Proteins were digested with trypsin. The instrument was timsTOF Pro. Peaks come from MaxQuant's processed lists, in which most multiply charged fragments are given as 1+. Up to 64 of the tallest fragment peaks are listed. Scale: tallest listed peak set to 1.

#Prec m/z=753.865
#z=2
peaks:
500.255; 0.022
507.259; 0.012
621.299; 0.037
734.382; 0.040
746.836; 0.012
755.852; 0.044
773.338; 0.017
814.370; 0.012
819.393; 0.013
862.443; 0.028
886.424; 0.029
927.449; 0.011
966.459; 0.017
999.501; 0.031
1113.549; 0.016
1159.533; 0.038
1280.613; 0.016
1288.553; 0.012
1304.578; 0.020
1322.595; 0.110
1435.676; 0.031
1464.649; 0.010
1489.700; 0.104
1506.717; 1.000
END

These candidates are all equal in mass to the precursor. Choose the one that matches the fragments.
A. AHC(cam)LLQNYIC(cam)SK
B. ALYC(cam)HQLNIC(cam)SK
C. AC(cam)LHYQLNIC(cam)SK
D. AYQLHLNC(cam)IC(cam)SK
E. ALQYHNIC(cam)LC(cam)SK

Chosen: B (ALYC(cam)HQLNIC(cam)SK).

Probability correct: 99%
Fragment matches:
507.259,y4
621.299,y5
734.382,y6
862.443,y7
999.501,y8
500.255,y8(2+)
1159.533,y9
1322.595,y10
1435.676,y11
773.338,b6
886.424,b7
1113.549,b9
1304.578,y10-H2O
1506.717,precursor